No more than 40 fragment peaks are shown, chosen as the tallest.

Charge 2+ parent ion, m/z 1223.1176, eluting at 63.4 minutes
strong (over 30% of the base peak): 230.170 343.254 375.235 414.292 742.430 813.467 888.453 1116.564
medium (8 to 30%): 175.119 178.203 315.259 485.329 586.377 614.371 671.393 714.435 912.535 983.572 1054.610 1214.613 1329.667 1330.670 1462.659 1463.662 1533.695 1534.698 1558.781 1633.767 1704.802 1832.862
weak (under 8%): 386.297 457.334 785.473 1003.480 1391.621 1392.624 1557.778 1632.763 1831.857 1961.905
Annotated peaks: y1 (175.12) | y3 (375.24) | y9 (888.45) | y10 (1003.48) | y11 (1116.56) | y13 (1391.62) | y14 (1462.66) | y15 (1533.70) | y16 (1632.76) | y19 (1831.86) | b1 (343.25) | b2 (414.29) | b3 (485.33) | b4 (614.37) | b5 (671.39) | b6 (742.43) | b7 (813.47) | b8 (912.54) | b9 (983.57) | b10 (1054.61) | b12 (1329.67) | b14 (1557.78) | a1 (315.26) | a2 (386.30) | a3 (457.33) | a4 (586.38) | a6 (714.44) | a7 (785.47) | parent-NH3^2 (1214.61) | intact tag (230.17) | b12+i (1330.67) | y13+i (1392.62) | y14+i (1463.66) | y15+i (1534.70) | b14+i (1558.78)
First choice: [TMT6plex]-LAAEGAAVAAC[Carbamidomethyl]DLDGAAAQDTVR - confident
PTMs: a TMT 6/10/11-plex tag on the N-terminus and carbamidomethylation on C11; Monoisotopic mass: 2444.2168 Da; Error: +1.6 ppm; Backbone bonds with an ion: 15 of 22; Protein's organism: Mus musculus; Order taken from the database: C11-D12, G15-D20, T21-V22

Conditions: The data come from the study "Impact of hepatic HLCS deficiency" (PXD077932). Sampled organism(s): Mus musculus. Recorded for this sample: run type: fraction series; material: liver; genotype: Hlcs floxed; time: 24 h fasted; tmt mix: eGFP-injected control and iCre-injected Hlcs liver knockout; fraction: 21. The digest was prepared with trypsin. Note that the data were acquired on Orbitrap Fusion Lumos with HCD fragmentation.